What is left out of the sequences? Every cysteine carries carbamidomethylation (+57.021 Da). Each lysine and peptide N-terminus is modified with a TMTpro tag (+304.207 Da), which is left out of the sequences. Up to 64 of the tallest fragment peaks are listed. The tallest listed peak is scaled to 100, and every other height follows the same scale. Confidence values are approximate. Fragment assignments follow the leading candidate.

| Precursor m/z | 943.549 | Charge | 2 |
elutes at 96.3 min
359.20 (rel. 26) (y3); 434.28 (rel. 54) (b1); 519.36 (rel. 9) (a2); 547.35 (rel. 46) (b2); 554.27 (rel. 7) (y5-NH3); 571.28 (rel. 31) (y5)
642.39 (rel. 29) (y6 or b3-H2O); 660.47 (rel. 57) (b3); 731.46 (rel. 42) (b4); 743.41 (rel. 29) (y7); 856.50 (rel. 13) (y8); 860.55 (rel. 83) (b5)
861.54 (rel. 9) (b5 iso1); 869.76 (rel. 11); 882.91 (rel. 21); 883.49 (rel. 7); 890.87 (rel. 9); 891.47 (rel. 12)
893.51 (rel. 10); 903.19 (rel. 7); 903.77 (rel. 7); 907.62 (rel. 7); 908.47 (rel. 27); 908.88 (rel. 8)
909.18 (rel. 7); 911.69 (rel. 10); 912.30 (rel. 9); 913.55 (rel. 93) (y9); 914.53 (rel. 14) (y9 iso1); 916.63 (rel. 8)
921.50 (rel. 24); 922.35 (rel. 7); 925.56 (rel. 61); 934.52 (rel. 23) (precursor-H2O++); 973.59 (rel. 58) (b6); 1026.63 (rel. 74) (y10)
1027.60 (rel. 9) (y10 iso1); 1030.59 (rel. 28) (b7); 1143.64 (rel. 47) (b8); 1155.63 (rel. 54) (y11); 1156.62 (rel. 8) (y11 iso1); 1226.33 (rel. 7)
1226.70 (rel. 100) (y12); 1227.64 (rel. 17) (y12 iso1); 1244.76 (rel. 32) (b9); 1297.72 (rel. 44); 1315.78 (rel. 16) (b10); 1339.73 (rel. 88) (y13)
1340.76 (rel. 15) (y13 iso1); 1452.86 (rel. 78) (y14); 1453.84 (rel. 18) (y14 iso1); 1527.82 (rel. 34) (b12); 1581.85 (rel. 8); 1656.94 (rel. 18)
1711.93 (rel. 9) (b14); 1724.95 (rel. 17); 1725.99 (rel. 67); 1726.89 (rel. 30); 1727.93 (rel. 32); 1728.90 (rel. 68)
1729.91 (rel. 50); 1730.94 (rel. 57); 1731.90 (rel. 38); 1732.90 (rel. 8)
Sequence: EILAEIGLTAPDIAR
Confidence: very high, 99%
Could also be: none found
Modified residues: only the fixed ones; Molecular formula: C78[13C]7H145N19[15N]2O26; Theoretical neutral mass: 1885.0845 Da; Bond coverage: 12 of 14; Source protein: 1-deoxy-D-xylulose-5-phosphate synthase (dxs, A0A291QIA1); Location: 600-614; Residues whose order the peaks leave open: P11-D12, I13-A14

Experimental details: This one is from Streptomyces formicae. Conditions of this sample: material: whole-cell biomass; medium: SFM agar; time: 5 days growth. For digestion, trypsin was used. Spectra from Orbitrap Eclipse, fragmentation method CID. Fragment tolerance: 0.5 m/z.